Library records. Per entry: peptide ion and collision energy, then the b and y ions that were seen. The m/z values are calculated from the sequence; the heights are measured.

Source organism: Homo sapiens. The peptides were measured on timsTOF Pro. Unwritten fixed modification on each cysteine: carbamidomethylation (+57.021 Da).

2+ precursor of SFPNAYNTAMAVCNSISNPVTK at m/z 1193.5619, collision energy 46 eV
248.160 ... 5869 = y2
444.282 ... 8350 = y4
446.203 ... 9448 = b4
517.241 ... 5503 = b5
558.325 ... 6240 = y5
645.357 ... 6421 = y6
680.304 ... 7246 = b6
758.441 ... 4036 = y7
845.473 ... 4771 = y8
895.394 ... 1009 = b8
959.516 ... 10000 = y9
966.432 ... 4587 = b9
1097.472 ... 6787 = b10
1119.546 ... 4404 = y10
1168.509 ... 917 = b11
1218.615 ... 2018 = y11
1289.652 ... 4312 = y12
1491.729 ... 4863 = y14

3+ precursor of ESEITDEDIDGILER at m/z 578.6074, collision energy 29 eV
304.162 ... 1022 = y2
346.124 ... 994 = b3
417.246 ... 5000 = y3
459.209 ... 1512 = b4
530.330 ... 1049 = y4
560.256 ... 245 = b5
587.351 ... 10000 = y5
587.783 ... 504 = y10^2
675.283 ... 409 = b6
702.378 ... 4333 = y6
804.326 ... 409 = b7
815.462 ... 1049 = y7
919.353 ... 286 = b8
930.489 ... 1294 = y8
1059.532 ... 627 = y9
1204.485 ... 477 = b11

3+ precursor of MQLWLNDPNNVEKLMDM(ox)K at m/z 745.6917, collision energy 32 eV
260.106 ... 4810 = b2
373.190 ... 1672 = b3
540.216 ... 1917 = y4
559.270 ... 1567 = b4
562.278 ... 2751 = y9^2
653.300 ... 1324 = y5
667.826 ... 3206 = y11^2
672.354 ... 3032 = b5
725.339 ... 3240 = y12^2
781.395 ... 2405 = y6
782.361 ... 4006 = y13^2
838.903 ... 5088 = y14^2
901.424 ... 1603 = b7
910.437 ... 2056 = y7
931.942 ... 10000 = y15^2
988.484 ... 2369 = y16^2
1044.981 ... 2405 = b17^2
1334.644 ... 871 = y11
1563.714 ... 627 = y13

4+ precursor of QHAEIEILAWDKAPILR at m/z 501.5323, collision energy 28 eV
498.340 ... 2242 = y4
535.311 ... 8970 = y9^2
569.377 ... 4207 = y5
579.289 ... 8970 = b5
591.853 ... 10000 = y10^2
697.472 ... 5703 = y6
708.331 ... 7104 = b6
812.499 ... 7197 = y7
998.578 ... 6357 = y8

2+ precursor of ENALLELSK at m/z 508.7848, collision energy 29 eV
234.145 ... 5278 = y2
315.130 ... 3518 = b3
347.229 ... 7778 = y3
428.214 ... 4028 = b4
476.271 ... 8564 = y4
589.356 ... 10000 = y5
670.341 ... 880 = b6
702.440 ... 3286 = y6
773.477 ... 9492 = y7
887.520 ... 1620 = y8

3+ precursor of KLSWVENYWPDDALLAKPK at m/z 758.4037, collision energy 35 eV
244.166 ... 1915 = y2
329.218 ... 1671 = b3
372.261 ... 3069 = y3
429.229 ... 4104 = b7^2
443.298 ... 3130 = y4
515.298 ... 4954 = b4
534.308 ... 10000 = y10^2
556.382 ... 3892 = y5
603.801 ... 2644 = b9^2
614.366 ... 274 = b5
627.348 ... 5107 = y11^2
652.327 ... 1885 = b10^2
669.466 ... 3708 = y6
740.503 ... 1185 = y7
743.409 ... 2158 = b6
767.354 ... 2979 = b12^2
855.530 ... 1277 = y8
857.452 ... 4226 = b7
951.475 ... 2734 = b16^2
970.557 ... 1216 = y9
1016.512 ... 2067 = y17^2
1020.515 ... 4133 = b8
1067.609 ... 4500 = y10
1073.054 ... 2279 = y18^2
1206.594 ... 1671 = b9
1253.689 ... 1216 = y11

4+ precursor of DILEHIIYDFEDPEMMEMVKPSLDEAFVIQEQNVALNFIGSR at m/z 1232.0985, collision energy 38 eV
262.151 ... 7881 = y2
319.172 ... 5454 = y3
432.257 ... 10000 = y4
471.245 ... 6743 = b4
609.833 ... 5605 = y11^2
693.368 ... 3105 = y6
806.452 ... 6665 = y7
877.489 ... 5151 = y8
930.922 ... 4243 = b15^2
976.557 ... 3789 = y9
1090.600 ... 2803 = y10
1588.844 ... 3865 = y14

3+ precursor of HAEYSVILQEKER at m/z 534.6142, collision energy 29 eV
209.103 ... 5962 = b2
304.162 ... 5894 = y2
338.146 ... 4436 = b3
432.257 ... 7285 = y3
501.209 ... 6821 = b4
561.299 ... 6289 = y4
588.241 ... 4172 = b5
687.310 ... 3245 = b6
689.358 ... 10000 = y5
800.394 ... 1655 = b7
802.442 ... 5894 = y6